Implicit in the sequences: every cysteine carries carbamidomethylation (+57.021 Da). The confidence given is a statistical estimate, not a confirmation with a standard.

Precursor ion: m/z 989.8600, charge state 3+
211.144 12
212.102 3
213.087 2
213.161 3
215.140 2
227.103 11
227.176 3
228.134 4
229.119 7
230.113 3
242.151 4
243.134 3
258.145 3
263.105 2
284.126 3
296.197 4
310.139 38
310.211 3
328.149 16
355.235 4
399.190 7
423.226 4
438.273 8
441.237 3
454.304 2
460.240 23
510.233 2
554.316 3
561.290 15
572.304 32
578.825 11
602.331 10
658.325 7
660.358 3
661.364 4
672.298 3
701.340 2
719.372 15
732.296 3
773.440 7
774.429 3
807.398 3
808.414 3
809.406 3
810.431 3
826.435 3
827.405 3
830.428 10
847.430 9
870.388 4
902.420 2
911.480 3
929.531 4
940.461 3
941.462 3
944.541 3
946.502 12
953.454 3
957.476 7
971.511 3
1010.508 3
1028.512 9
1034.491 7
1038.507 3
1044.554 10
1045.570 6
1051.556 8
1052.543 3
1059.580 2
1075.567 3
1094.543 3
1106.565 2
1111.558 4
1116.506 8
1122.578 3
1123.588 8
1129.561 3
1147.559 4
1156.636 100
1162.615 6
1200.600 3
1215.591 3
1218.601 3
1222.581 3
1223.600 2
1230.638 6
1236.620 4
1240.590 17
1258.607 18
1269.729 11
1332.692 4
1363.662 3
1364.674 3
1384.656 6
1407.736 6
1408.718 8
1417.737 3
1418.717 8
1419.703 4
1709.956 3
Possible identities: {"QILVDEAGMATEPETLIPLVQFPQAEK": "99%"}
Monoisotopic mass: 2966.5311 Da | Cleavages seen: 15 of 26 | Species: Homo sapiens | Residues whose order the peaks leave open: Q1-I2, D5-G8, P13-L16, P23-K27
Peak identities: 211.144 = internal IP, 213.161 = internal LV, 215.140 = internal TL, 227.103 = internal EP, 227.176 = internal IL, 228.134 = internal VQ, 242.151 = b2, 258.145 = y2-H2O, 310.139 = internal TEP-H2O, 310.211 = internal PLV, 328.149 = internal TEP, 355.235 = b3, 399.190 = internal ATEP, 438.273 = internal PLVQ, 441.237 = internal PETL, 454.304 = b4, 572.304 = y5, 578.825 = y10++, 719.372 = y6, 808.414 = b8-H2O, 809.406 = b8-NH3, 826.435 = b8, 847.430 = y7, 911.480 = y16-NH3++, 946.502 = y8, 957.476 = b9, 1010.508 = b10-H2O, 1028.512 = b10, 1059.580 = y9, 1111.558 = b11-H2O, 1129.561 = b11, 1156.636 = y10, 1240.590 = b12-H2O, 1258.607 = b12, 1269.729 = y11, 1709.956 = y15

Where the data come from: The biological material was derived from Homo sapiens. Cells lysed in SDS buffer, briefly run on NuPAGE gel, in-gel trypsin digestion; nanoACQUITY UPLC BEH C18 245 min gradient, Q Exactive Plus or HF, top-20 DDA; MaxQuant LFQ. Experimental condition: strain: OVISE; material: cultured cells; genotype: ARID1A mutant with tet-inducible wild-type ARID1A; treatment: doxycycline (ARID1A induction); dose: 1 µg/ml; time: 96 h; medium: RPMI 1640 with 10% fetal calf serum. Proteins were digested with trypsin. Fragmentation was done with HCD.